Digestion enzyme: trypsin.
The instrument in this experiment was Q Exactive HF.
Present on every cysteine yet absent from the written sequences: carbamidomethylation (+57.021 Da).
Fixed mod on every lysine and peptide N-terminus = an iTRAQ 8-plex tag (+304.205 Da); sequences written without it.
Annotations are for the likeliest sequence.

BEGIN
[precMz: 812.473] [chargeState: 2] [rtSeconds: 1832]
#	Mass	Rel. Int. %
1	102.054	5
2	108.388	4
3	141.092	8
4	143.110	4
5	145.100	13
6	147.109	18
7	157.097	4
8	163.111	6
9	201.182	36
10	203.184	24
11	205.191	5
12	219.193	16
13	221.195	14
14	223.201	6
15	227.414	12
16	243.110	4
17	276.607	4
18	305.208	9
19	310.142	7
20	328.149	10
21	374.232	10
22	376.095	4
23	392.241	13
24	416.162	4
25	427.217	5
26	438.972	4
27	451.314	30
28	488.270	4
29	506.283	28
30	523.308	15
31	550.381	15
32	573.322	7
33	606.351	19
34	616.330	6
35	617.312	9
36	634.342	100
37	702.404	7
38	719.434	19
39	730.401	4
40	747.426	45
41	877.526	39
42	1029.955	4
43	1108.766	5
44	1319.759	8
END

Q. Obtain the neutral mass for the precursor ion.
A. 1622.931 Da, where the mass equals 2 times (m/z − 1.00728).

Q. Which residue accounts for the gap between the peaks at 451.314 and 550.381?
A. The gap amounts to 99.067; the matching residue is valine (V) at residue mass 99.068.

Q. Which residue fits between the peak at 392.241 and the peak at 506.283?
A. A residue mass of 114.043, that of asparagine (N), matches the observed gap of 114.042.

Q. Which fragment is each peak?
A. 451.314 y1+; 550.381 y2+; 877.526 y5+; 392.241 b1+; 506.283 b2+; 634.342 b3+; 747.426 b4+; 488.270 b2-H2O+; 616.330 b3-H2O+; 617.312 b3-NH3+; 730.401 b4-NH3+; 606.351 a3+; 719.434 a4+; 328.149 internal PTE; 427.217 internal PTEV; 102.054 imm E; 305.208 intact tag

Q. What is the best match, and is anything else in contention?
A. SNQIPTEVK - confident, 98%

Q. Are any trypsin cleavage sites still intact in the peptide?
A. There are none.

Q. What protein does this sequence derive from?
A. FUN14 domain-containing protein 2 (A0A452F2B1), residues 152 to 160; the same sequence is also encoded elsewhere (other genes: 3).